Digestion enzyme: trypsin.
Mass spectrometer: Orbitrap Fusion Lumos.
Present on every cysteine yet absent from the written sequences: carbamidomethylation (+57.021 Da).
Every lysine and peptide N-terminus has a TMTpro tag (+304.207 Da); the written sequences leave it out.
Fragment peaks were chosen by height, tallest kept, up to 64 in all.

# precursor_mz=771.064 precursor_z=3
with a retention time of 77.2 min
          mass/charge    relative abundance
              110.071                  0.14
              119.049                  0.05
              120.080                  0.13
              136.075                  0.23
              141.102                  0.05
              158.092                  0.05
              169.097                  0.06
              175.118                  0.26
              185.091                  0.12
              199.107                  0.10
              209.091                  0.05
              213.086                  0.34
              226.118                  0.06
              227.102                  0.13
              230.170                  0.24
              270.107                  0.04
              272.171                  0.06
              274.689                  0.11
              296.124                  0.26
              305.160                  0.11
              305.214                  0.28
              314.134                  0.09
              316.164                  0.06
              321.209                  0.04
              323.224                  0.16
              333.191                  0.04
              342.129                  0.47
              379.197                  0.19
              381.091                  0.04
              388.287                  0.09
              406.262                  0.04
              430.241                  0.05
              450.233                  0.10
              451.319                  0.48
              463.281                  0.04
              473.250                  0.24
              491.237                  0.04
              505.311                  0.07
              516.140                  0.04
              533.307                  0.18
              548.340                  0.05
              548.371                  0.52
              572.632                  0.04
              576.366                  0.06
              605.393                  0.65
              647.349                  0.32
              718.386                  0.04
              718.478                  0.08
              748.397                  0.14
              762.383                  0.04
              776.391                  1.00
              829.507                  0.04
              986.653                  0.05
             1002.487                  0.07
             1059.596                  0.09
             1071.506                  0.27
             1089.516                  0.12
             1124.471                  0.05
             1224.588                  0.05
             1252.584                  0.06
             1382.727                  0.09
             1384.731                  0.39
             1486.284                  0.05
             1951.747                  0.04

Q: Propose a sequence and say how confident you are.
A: PMNEPESYPDEIGPK
Match confidence: secure

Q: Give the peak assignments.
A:
m/z 136.075: immonium Y
m/z 185.091: int(PD-CO)
m/z 199.107: int(EP-CO)
m/z 209.091: int(EP-H2O)
m/z 213.086: int(PD)
m/z 227.102: int(EP)
m/z 274.689: y2^2
m/z 296.124: int(PES-H2O)
m/z 305.214: tag ion
m/z 314.134: int(PES)
m/z 342.129: int(PDE)
m/z 451.319: y1
m/z 505.311: a2
m/z 533.307: b2
m/z 548.371: y2
m/z 605.393: y3
m/z 647.349: b3
m/z 718.478: y4
m/z 748.397: a4
m/z 776.391: b4
m/z 829.507: y5-H2O
m/z 1002.487: b6
m/z 1059.596: y7
m/z 1071.506: b7-H2O
m/z 1089.516: b7
m/z 1224.588: a8
m/z 1252.584: b8

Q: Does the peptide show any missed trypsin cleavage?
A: Missed sites: 0.

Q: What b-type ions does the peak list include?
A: b2, b3, b4, b6, b7 and b8.

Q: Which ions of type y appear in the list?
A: y1, y2, y3, y4 and y7.

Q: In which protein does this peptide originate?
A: Procollagen galactosyltransferase 2 (Colgalt2, Q6NVG7), residues 119 to 133.